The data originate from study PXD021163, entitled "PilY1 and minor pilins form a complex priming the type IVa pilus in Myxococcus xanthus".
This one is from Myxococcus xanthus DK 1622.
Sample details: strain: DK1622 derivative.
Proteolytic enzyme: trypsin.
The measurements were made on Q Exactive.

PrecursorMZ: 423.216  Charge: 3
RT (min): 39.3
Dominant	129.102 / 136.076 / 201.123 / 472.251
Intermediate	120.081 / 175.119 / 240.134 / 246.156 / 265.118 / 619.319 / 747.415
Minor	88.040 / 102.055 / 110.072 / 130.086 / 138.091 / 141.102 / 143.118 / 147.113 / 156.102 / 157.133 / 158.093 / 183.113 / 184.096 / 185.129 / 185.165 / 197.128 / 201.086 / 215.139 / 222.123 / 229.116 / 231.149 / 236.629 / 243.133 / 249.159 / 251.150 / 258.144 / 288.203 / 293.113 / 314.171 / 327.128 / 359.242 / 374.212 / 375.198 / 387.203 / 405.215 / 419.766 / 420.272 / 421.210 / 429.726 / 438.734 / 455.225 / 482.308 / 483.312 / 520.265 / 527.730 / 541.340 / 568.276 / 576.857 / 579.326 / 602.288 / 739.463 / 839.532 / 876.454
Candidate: DLYEKFPEAR - 0.99
Chemical formula: C58H86N14O18
Share of listed intensity explained: 69%
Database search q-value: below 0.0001
Source protein: Malonyl CoA-acyl carrier protein transacylase (fabD, Q1D340)
Measured neutral mass: 1266.626 Da
Identified fragments: y1 (175.119), y2 (246.156), y3 (375.198), y4 (472.251), y4²⁺ (236.629), y5 (619.319), y6 (747.415), y6²⁺ (374.212), y7 (876.454), y7²⁺ (438.734), y8²⁺ (520.265), b2 (229.116), y1-NH3 (158.093), y4-NH3 (455.225), y5-NH3 (602.288), y7-H2O²⁺ (429.726), a1 (88.040), a2 (201.123), internal EA (201.086), internal EK-H2O (240.134), internal EK (258.144), internal YE-CO (265.118), internal YE (293.113), internal EKF-H2O (387.203), internal EKF (405.215), internal YEK (421.210), internal YEKF (568.276), imm(E) (102.055), imm(F) (120.081), imm(Y) (136.076)